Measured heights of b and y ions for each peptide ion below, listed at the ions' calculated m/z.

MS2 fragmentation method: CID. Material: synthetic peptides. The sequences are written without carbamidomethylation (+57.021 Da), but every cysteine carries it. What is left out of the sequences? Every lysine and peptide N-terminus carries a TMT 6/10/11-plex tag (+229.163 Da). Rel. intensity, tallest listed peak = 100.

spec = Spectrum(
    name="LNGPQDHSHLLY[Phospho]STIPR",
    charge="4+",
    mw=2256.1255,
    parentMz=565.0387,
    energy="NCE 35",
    m_z=np.array([1042.533,991.516,929.449,886.422,872.414,854.457,842.906,823.888,816.365,759.859,739.430,721.391,702.345,664.849,662.661,638.967,633.816,624.966,611.371,608.307,600.952,591.284,590.300,581.945,573.336,549.594,539.778,521.770,514.319,506.908,496.262,486.303,481.263,468.566,465.228,457.297,443.568,422.880,408.686,405.874,393.869,385.256,343.254,287.171,272.172,243.655,175.119]),
    intensity=np.array([2,2,9,2,2,13,7,2,71,24,4,37,19,97,3,5,9,4,3,100,8,15,8,15,42,28,19,37,25,7,15,30,41,20,34,10,44,2,3,13,2,22,5,2,31,1,4]),
    annotation=["y8","b7","y7","b13²⁺","y14²⁺","b6","b12²⁺","y13²⁺","y6","y12²⁺","b5","b11²⁺","y11²⁺","b10²⁺","b15³⁺","y16³⁺","y10²⁺","b14³⁺","b4","b9²⁺","y15³⁺","b13³⁺","y9²⁺","y14³⁺","y5","y13³⁺","b8²⁺","y8²⁺","b3","y12³⁺","b7²⁺","y4","b11³⁺","y11³⁺","y7²⁺","b2","b10³⁺","y10³⁺","y6²⁺","b9³⁺","y9³⁺","y3","b1","y5²⁺","y2","y4²⁺","y1"]
)

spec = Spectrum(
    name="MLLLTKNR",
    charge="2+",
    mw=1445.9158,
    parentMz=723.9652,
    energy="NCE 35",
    m_z=np.array([1272.811,1158.768,1086.720,973.636,860.552,801.511,747.467,700.463,646.420,636.909,587.379,579.888,543.863,487.321,474.295,430.779,361.211,289.162]),
    intensity=np.array([49,11,59,76,68,15,55,48,100,60,83,20,9,11,86,2,75,4]),
    annotation=["b7","b6","y7","y6","y5","b5","y4","b4","y3","b7²⁺","b3","b6²⁺","y7²⁺","y6²⁺","b2","y5²⁺","b1","y2"]
)

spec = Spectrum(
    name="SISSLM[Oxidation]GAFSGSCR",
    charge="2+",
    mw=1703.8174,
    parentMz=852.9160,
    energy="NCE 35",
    m_z=np.array([1530.713,1388.630,1370.682,1283.650,1275.546,1226.629,1188.514,1139.597,1101.482,992.528,988.398,921.491,864.470,841.362,784.341,717.434,713.304,694.818,638.276,604.350,594.760,566.235,551.244,517.318,479.203,430.286,422.182,421.185,335.150,317.202]),
    intensity=np.array([10,26,7,8,57,24,33,40,22,57,38,18,26,63,25,100,62,2,3,63,7,46,4,46,28,67,6,3,5,63]),
    annotation=["b13","y13","b12","b11","y12","b10","y11","b9","y10","b8","y9","b7","b6","y8","y7","b5","y6","y13²⁺","y12²⁺","b4","y11²⁺","y5","y10²⁺","b3","y4","b2","y3","y8²⁺","y2","b1"]
)

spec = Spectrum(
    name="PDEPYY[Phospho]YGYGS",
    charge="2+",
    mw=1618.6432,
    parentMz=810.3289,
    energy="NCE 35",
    m_z=np.array([1457.586,1294.523,1293.435,1237.502,1178.408,1074.438,1049.365,831.409,789.249,668.345,571.292,546.219,442.250,383.156,327.223,326.135]),
    intensity=np.array([12,100,5,38,3,27,14,12,31,4,13,12,5,6,1,4]),
    annotation=["b9","b8","y10","b7","y9","b6","y8","b5","y6","b4","b3","y5","b2","y4","b1","y3"]
)

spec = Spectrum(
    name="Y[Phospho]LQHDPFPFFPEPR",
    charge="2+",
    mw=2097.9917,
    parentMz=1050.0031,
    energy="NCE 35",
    m_z=np.array([1827.834,1626.806,1601.739,1513.722,1454.671,1385.664,1248.605,1210.550,1133.578,1036.525,966.428,962.947,889.457,851.401,792.404,714.343,645.336,586.284,498.267,473.200,445.232]),
    intensity=np.array([7,2,6,1,5,3,5,10,100,2,91,2,17,6,1,6,6,2,5,4,1]),
    annotation=["b12","y13","b10","y12","b9","y11","y10","b7","y9","y8","b5","b13²⁺","y7","b4","y6","b3","y5","b2","y4","b1","y7²⁺"]
)

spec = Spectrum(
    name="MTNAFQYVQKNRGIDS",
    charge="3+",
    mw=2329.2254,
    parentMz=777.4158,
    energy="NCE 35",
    m_z=np.array([1085.529,999.043,985.518,934.994,922.465,892.482,835.460,794.407,704.891,661.326,647.338,576.301,361.211]),
    intensity=np.array([12,25,50,12,37,25,50,25,25,12,100,25,12]),
    annotation=["b7","b13²⁺","y15²⁺","y14²⁺","b6","b11²⁺","b10²⁺","b5","y10²⁺","y6","b4","b3","b1"]
)

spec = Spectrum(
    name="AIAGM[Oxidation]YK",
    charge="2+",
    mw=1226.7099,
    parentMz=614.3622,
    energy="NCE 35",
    m_z=np.array([927.517,852.449,814.433,743.396,689.385,686.374,542.350,539.339,485.328,464.262,414.291,407.720,376.276,372.202,301.207]),
    intensity=np.array([47,11,80,56,18,11,24,34,88,3,100,2,27,2,99]),
    annotation=["y6","b6","y5","y4","b5","y3","b4","y2","b3","y6²⁺","b2","y5²⁺","y1","y4²⁺","b1"]
)

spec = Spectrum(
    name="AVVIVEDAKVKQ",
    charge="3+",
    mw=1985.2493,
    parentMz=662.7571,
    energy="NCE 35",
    m_z=np.array([1374.836,1275.767,1146.725,1031.698,1026.603,960.661,955.566,920.597,843.532,840.539,793.998,744.464,741.968,711.497,692.434,687.922,638.387,612.428,603.403,573.866,516.352,504.334,499.344,480.834,400.276,302.205,301.207]),
    intensity=np.array([1,2,2,2,3,2,53,1,19,11,14,22,9,11,21,14,6,19,10,13,100,12,20,5,16,2,12]),
    annotation=["y8","y7","y6","y5","b8","y4","b7","b11²⁺","y11²⁺","b6","y10²⁺","y9²⁺","b10²⁺","b5","b9²⁺","y8²⁺","y7²⁺","b4","y3","y6²⁺","y5²⁺","y2","b3","y4²⁺","b2","y3²⁺","b1"]
)

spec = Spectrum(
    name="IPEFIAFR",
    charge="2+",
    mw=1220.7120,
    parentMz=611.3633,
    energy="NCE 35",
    m_z=np.array([1047.608,900.539,879.472,829.502,782.420,716.418,653.377,569.350,440.307,393.224,343.254,175.119]),
    intensity=np.array([7,10,100,6,1,7,13,11,2,1,41,1]),
    annotation=["b7","b6","y7","b5","y6","b4","y5","b3","b2","y3","b1","y1"]
)

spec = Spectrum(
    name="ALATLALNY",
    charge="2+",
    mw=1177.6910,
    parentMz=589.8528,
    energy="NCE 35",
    m_z=np.array([997.624,883.581,770.497,699.460,694.377,485.328,480.245,414.291,409.208,296.124,182.081]),
    intensity=np.array([5,86,100,31,2,14,10,2,14,40,2]),
    annotation=["b8","b7","b6","b5","y6","b3","y4","b2","y3","y2","y1"]
)

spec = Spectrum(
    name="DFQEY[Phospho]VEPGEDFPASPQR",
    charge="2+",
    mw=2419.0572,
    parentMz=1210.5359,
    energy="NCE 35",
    m_z=np.array([1933.809,1862.772,1765.720,1671.705,1618.651,1503.624,1428.675,1374.582,1329.607,1317.560,1220.507,1200.564,1103.512,1091.465,1046.490,1038.441,992.396,964.907,917.448,900.877,836.356,802.421,749.367,714.841,655.352,620.324,558.299,492.266,487.262,400.230,345.197]),
    intensity=np.array([4,1,16,7,48,10,8,3,14,3,46,29,9,25,7,2,19,2,13,4,1,100,15,1,22,11,2,5,7,4,3]),
    annotation=["b14","b13","b12","y14","b11","b10","y13","b9","y12","b8","b7","y11","y10","b6","y9","y17²⁺","b5","y16²⁺","y8","y15²⁺","y14²⁺","y7","b4","y13²⁺","y6","b3","y5","b2","y4","y3","b1"]
)

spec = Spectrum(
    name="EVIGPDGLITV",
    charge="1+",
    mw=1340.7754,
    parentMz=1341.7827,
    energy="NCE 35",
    m_z=np.array([1224.704,1123.656,1010.572,983.577,897.488,884.509,840.466,771.425,725.440,714.403,628.387,571.365,458.281]),
    intensity=np.array([28,79,59,2,15,6,100,6,1,2,16,29,15]),
    annotation=["b10","b9","b8","y10","b7","y9","b6","y8","b5","y7","b4","b3","b2"]
)

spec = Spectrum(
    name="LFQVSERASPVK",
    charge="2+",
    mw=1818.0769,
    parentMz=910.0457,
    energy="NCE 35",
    m_z=np.array([1476.837,1443.816,1344.747,1329.769,1247.695,1201.710,1160.662,1102.642,1089.625,1015.610,933.524,886.567,804.482,738.922,730.466,722.411,717.450,672.877,665.388,659.429,624.351,618.381,601.359,580.835,572.397,551.825,545.316,508.309,490.323,475.344,443.787,376.276,343.254]),
    intensity=np.array([76,60,2,33,69,41,21,66,30,13,58,92,22,31,45,31,54,8,6,44,8,74,5,3,100,3,6,5,40,7,14,80,43]),
    annotation=["y11","b11","b10","y10","b9","y9","b8","y8","b7","y7","b6","y6","b5","y11²⁺","y5","b11²⁺","b4","b10²⁺","y10²⁺","y4","b9²⁺","b3","y9²⁺","b8²⁺","y3","y8²⁺","b7²⁺","y7²⁺","b2","y2","y6²⁺","y1","b1"]
)

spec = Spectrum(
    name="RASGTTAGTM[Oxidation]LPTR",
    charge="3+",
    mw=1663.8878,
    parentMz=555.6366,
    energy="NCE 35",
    m_z=np.array([1032.564,963.493,931.516,874.494,862.445,803.457,791.408,745.895,734.387,702.410,646.845,633.339,604.801,601.362,590.303,544.340,532.774,516.785,486.303,482.250,466.262,457.308,437.751,431.726,402.232,386.271,373.219,367.697,351.708,301.185,272.674,229.158,193.639,175.119]),
    intensity=np.array([7,7,7,17,28,14,97,48,17,7,100,48,3,7,97,41,14,79,55,7,48,10,62,7,48,10,79,7,10,7,3,7,7,17]),
    annotation=["b9","y9","b8","b7","y8","b6","y7","b13²⁺","y6","b5","b11²⁺","y5","y12²⁺","b4","b10²⁺","b3","y10²⁺","b9²⁺","y4","y9²⁺","b8²⁺","b2","b7²⁺","y8²⁺","b6²⁺","b1","y3","y6²⁺","b5²⁺","b4²⁺","b3²⁺","b2²⁺","b1²⁺","y1"]
)